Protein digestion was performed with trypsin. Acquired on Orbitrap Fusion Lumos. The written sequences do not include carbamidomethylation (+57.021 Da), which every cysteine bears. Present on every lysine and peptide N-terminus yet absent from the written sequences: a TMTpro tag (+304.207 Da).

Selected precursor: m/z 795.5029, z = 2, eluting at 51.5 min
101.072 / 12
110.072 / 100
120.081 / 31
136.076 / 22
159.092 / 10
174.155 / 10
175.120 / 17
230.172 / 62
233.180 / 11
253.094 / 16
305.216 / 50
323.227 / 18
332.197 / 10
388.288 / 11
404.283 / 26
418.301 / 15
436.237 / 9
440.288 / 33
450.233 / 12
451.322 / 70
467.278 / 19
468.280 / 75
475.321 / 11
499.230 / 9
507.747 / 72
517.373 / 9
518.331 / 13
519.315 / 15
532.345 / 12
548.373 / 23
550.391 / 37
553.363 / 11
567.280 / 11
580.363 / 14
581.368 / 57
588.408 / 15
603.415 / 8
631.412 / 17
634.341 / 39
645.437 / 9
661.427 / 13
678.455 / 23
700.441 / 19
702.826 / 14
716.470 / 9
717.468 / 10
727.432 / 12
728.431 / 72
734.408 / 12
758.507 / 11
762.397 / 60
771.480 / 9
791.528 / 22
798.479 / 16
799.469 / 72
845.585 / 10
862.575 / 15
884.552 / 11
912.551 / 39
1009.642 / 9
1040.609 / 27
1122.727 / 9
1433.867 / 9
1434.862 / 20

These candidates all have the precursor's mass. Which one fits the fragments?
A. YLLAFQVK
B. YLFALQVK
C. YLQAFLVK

(B)

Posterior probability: 99%
Annotated peaks: immonium Q = 101.07, immonium F = 120.08, immonium Y = 136.08, intact tag = 305.22, int. LFA = 332.20, a1 = 440.29, y1 = 451.32, b1 = 468.28, y2 = 550.39, a2 = 553.36, b2 = 581.37, y3-NH3 = 661.43, y3 = 678.46, a3 = 700.44, b3 = 728.43, a4 = 771.48, y4 = 791.53, b4 = 799.47, y5 = 862.58, b5 = 912.55, y6 = 1009.64, b6 = 1040.61, y7 = 1122.73